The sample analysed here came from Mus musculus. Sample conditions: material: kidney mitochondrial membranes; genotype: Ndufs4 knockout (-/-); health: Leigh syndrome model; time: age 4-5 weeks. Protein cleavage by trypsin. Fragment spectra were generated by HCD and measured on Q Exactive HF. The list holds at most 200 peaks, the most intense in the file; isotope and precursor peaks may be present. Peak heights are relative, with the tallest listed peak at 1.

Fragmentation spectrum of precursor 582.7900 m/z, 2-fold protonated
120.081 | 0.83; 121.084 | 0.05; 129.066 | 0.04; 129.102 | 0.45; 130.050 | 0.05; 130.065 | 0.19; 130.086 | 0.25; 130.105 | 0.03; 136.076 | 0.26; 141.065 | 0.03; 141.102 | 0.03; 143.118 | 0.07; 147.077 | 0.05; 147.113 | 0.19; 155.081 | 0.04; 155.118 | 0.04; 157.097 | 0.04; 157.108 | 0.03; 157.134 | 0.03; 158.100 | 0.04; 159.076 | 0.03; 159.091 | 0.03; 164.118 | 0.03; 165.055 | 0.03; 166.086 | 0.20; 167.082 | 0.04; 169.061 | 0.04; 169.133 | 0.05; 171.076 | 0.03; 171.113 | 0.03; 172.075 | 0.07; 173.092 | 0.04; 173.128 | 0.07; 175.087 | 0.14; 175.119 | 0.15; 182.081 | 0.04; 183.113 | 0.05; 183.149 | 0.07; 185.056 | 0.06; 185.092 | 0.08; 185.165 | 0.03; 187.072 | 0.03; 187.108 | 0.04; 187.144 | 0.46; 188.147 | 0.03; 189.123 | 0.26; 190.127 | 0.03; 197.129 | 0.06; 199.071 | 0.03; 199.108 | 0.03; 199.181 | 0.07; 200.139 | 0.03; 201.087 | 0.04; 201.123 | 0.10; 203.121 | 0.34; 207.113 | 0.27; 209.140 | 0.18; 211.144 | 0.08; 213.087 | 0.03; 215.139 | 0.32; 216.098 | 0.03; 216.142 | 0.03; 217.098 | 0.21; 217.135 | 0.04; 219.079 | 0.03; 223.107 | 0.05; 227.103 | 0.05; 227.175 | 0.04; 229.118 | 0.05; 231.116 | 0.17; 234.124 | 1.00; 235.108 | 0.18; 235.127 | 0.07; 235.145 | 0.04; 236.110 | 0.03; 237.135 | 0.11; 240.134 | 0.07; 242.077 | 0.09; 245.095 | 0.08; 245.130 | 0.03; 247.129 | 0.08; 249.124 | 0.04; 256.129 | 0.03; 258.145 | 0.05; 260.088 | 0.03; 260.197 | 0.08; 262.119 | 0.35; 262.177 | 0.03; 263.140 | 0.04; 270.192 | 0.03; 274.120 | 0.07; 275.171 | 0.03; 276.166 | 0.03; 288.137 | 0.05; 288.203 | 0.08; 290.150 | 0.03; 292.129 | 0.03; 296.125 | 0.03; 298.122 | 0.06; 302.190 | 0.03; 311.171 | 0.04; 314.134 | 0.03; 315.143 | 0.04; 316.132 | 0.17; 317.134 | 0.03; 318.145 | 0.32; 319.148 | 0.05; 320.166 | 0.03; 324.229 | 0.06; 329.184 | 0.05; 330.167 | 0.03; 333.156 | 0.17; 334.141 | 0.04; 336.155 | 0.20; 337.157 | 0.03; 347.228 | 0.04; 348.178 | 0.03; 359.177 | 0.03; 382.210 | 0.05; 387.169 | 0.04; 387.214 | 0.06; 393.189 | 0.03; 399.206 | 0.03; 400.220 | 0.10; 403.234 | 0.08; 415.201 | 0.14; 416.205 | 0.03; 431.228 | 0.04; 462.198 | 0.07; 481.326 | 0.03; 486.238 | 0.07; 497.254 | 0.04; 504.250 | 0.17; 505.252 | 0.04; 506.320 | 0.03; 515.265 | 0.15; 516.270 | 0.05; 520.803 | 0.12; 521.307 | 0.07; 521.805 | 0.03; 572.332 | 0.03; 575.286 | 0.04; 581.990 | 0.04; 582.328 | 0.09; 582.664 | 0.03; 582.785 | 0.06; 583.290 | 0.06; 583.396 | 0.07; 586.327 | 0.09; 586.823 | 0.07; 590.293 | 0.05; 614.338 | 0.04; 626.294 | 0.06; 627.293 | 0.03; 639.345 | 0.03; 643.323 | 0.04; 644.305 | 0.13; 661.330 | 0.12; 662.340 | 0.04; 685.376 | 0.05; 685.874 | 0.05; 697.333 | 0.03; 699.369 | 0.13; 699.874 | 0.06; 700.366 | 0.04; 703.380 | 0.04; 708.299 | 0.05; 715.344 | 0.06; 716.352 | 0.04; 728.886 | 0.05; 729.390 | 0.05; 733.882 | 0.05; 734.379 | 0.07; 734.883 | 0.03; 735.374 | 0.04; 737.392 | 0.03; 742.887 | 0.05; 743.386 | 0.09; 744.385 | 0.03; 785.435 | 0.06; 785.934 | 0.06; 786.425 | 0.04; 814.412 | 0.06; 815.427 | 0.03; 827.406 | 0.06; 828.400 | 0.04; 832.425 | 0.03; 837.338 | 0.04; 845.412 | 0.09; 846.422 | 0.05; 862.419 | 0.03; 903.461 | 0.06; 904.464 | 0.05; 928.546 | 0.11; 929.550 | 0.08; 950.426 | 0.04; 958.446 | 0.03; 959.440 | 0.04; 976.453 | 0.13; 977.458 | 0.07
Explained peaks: 189.123 [y2], 320.166 [y3], 504.250 [y5], 575.286 [y6], 703.380 [y7], 832.425 [y8], 903.461 [y9], 262.119 [b2], 333.156 [b3], 462.198 [b4], 590.293 [b5], 661.330 [b6], 845.412 [b8], 976.453 [b9], 171.113 [y2-H2O], 486.238 [y5-H2O], 685.376 [y7-H2O], 814.412 [y8-H2O], 245.095 [b2-NH3], 315.143 [b3-H2O], 316.132 [b3-NH3], 643.323 [b6-H2O], 644.305 [b6-NH3], 827.406 [b8-H2O], 958.446 [b9-H2O], 234.124 [a2], 582.785 [p++], 256.129 [int APS], 311.171 [int AEK-H2O], 329.184 [int AEK], 387.169 [int APSM], 400.220 [int AEKA], 415.201 [int PSMV], 120.081 [imm(F)], 121.084 [imm(F) isotope], 190.127 [y2 isotope], 235.127 [a2 isotope], 317.134 [b3-NH3 isotope], 416.205 [int PSMV isotope], 505.252 [y5 isotope], 583.290 [p++ isotope], 846.422 [b8 isotope], 904.464 [y9 isotope], 977.458 [b9 isotope]
What it could be:
1. NFAEKAPSMVA [0.99]
PTMs: none
Mass error: +0.8 ppm
Cleavages seen: 7 of 10
Protein's organism: Mus musculus
Precursor neutral mass: 1163.565 Da
Peptide ends: one end was not made by the enzyme